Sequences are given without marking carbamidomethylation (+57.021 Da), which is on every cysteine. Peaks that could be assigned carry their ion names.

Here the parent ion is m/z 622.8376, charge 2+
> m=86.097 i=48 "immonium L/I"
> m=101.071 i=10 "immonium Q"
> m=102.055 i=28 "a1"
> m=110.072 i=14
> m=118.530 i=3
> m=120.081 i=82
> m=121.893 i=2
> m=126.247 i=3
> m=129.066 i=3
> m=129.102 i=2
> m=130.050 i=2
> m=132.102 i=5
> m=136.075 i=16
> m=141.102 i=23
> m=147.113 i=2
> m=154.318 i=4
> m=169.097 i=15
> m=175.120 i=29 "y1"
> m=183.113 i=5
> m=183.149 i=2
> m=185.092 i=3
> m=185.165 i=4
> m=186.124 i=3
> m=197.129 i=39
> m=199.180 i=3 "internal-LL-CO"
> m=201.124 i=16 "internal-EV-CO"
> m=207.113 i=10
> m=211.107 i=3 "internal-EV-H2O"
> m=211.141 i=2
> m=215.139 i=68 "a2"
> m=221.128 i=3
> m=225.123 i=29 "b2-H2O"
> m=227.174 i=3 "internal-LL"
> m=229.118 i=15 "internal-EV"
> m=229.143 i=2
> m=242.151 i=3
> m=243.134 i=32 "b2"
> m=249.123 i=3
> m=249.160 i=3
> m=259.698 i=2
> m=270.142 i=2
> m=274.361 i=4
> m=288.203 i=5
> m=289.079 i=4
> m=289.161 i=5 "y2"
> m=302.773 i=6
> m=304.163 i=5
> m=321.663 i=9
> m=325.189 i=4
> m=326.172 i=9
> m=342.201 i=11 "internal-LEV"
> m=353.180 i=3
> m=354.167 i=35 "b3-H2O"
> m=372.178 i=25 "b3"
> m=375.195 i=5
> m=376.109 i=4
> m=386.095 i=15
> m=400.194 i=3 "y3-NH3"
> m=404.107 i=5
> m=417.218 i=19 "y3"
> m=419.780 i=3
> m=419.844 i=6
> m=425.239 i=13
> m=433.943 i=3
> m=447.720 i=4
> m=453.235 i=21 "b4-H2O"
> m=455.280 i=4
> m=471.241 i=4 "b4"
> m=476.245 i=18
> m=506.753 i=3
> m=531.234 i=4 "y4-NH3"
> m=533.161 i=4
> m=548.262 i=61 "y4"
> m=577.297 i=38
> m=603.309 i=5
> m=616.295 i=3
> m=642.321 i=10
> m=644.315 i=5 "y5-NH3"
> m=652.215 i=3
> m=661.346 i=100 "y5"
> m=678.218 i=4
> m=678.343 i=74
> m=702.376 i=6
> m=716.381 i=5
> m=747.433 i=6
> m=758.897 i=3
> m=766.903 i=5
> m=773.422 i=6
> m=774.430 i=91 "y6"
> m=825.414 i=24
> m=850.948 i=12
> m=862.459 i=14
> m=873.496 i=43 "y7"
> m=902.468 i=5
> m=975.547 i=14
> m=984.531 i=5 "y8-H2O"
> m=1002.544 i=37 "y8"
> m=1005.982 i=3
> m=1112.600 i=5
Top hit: ELEVLLMQNR (confidence 0.99)
Formula: C53H93N15O17S | Theoretical neutral mass: 1243.6595 Da | Mass error: +1.0 ppm | Explained intensity: 54% | Bond coverage: 8 of 9 | Precursor neutral mass: 1243.661 Da | Order not fixed by the main ion series: E1-L2

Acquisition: The sample was obtained from Drosophila melanogaster. Dissected flight muscle (30 flies per sample) processed with iST kit (trypsin); peptides separated on 25 cm C18 nanoLC column, 100 min gradient; Q Exactive HF, data-dependent top-10 acquisition, label-free. Conditions of this sample: material: flight muscle. Enzymatic digestion was performed using trypsin. Data were collected with HCD fragmentation on Q Exactive HF.